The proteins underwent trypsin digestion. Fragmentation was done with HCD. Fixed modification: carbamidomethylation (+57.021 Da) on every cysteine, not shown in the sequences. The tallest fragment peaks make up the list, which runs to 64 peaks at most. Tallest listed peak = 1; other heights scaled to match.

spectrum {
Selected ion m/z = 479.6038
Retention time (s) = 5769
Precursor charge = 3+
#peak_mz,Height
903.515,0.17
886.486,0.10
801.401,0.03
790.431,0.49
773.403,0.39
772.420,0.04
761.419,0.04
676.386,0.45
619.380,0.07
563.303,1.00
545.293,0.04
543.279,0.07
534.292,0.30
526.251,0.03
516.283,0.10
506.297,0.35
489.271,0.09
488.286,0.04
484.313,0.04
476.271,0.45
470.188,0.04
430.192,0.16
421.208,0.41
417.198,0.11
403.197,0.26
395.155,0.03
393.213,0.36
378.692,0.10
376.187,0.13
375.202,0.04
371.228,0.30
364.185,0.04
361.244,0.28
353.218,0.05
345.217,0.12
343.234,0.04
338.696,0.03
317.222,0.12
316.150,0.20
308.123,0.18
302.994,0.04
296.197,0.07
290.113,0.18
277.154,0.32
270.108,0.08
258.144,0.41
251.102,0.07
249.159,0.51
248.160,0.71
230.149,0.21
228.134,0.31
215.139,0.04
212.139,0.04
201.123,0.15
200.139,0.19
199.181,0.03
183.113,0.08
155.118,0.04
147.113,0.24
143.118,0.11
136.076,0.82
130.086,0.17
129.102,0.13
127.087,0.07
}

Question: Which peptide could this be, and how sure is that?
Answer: IYSGILNLSDITK [0.99]

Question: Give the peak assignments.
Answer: [(129.10, "y1-H2O"), (130.09, "y1-NH3"), (136.08, "immonium Y"), (147.11, "y1"), (183.11, "internal LS-H2O"), (200.14, "internal LN-CO"), (201.12, "internal LS"), (215.14, "internal IT"), (228.13, "internal LN"), (230.15, "y2-H2O"), (248.16, "y2"), (249.16, "a2"), (251.10, "internal YS"), (258.14, "internal SGI"), (277.15, "b2"), (290.11, "internal YSG-H2O"), (308.12, "internal YSG"), (316.15, "internal LSD"), (338.70, "y6++"), (343.23, "y3-H2O"), (361.24, "y3"), (364.19, "b3"), (371.23, "internal SGIL"), (393.21, "a4"), (403.20, "b4-H2O"), (417.20, "internal SDIT"), (421.21, "b4"), (430.19, "internal NLSD"), (476.27, "y4"), (506.30, "a5"), (516.28, "b5-H2O"), (534.29, "b5"), (545.29, "y5-H2O"), (563.30, "y5"), (676.39, "y6"), (761.42, "b7"), (772.42, "y7-H2O"), (773.40, "y7-NH3"), (790.43, "y7"), (886.49, "y8-NH3"), (903.52, "y8")]

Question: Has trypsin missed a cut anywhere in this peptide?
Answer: No, none.

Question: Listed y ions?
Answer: y1, y2, y3, y4, y5, y6, y7 and y8.

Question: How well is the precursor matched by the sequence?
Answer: The deviation from the calculated m/z of 479.6047 is -1.9 ppm.

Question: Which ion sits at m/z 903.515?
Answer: The ion observed at m/z 903.515 is y8. It represents the last 8 residues (LNLSDITK), charge 1+.